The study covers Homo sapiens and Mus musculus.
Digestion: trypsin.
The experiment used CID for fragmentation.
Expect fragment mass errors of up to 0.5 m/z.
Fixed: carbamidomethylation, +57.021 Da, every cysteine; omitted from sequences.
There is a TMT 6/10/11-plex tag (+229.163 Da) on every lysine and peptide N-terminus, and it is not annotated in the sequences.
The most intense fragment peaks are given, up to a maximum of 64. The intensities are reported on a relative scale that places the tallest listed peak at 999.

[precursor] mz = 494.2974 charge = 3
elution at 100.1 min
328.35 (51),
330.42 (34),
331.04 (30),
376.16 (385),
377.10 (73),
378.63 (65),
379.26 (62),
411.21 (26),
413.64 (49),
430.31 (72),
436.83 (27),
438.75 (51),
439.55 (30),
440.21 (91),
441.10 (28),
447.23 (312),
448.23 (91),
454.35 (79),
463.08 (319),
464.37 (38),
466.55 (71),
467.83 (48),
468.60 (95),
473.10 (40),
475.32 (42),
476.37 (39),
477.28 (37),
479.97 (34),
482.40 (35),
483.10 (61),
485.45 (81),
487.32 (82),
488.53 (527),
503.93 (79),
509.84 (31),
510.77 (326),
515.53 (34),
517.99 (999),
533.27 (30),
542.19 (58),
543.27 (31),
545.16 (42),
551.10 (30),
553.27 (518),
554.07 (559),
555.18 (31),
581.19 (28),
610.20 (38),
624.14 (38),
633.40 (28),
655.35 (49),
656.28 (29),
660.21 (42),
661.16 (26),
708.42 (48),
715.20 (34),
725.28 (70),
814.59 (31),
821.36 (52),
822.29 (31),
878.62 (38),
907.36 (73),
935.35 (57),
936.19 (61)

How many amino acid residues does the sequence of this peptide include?
Residues: 10.

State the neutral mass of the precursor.
Neutral mass = 3 × (m/z − 1.00728) = 1479.870 Da.

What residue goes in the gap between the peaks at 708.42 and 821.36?
Delta = 112.94; match: leucine or isoleucine (L/I) (residue mass 113.08).

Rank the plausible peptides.
* SDLYIGGVAK (firm, 99%)

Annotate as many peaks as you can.
376.16 y1, 377.10 y1 13C, 440.21 b6^2, 447.23 y2, 448.23 y2 13C, 468.60 y7^2 or b7^2, 488.53 precursor-H2O^3, 517.99 b8^2, 545.16 b3, 553.27 b9^2, 708.42 b4, 821.36 b5, 822.29 b5 13C, 935.35 b7

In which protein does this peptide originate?
Neurexin-1 (NRXN1, Q9ULB1, Homo sapiens), residues 1024 to 1033 (not unique: other genes encoding it, 1).

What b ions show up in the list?
b3, b4, b5, b6, b7, b8 and b9.

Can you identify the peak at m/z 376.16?
Ion: y1. m/z: 376.16. Corresponds to the last residue (K), charge 1+.